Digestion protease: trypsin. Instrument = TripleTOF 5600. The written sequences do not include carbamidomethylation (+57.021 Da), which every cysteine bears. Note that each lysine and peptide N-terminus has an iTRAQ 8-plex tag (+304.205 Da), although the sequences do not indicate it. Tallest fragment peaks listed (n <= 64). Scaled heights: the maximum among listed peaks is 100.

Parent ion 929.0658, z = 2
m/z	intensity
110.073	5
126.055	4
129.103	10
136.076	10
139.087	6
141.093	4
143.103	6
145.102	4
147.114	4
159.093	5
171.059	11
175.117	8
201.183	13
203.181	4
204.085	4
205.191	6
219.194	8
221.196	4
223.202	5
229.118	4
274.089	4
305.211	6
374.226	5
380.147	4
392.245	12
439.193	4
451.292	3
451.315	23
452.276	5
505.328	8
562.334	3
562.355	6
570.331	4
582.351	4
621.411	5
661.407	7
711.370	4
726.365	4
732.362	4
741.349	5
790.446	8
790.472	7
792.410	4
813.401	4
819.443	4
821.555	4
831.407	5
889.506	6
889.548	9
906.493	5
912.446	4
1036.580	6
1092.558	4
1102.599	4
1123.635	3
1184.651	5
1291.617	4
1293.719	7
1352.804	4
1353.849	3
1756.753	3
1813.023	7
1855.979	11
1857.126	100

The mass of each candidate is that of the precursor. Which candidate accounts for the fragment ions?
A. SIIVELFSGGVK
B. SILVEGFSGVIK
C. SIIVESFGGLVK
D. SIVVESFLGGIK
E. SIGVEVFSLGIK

SIGVEVFSLGIK, candidate E. For the b and y ions, the match counts are 4 for A, 5 for B, 4 for C, 5 for D and 11 for E.

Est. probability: 0.99
Interpreted peaks:
ion	m/z
p	1857.13
y1	451.32
b1	392.25
b2	505.33
b10	1293.72
b5	790.47
b4	661.41
intact tag	305.21
b3	562.36
b7	1036.58
y5	821.56
y10	1352.80
b8	1123.64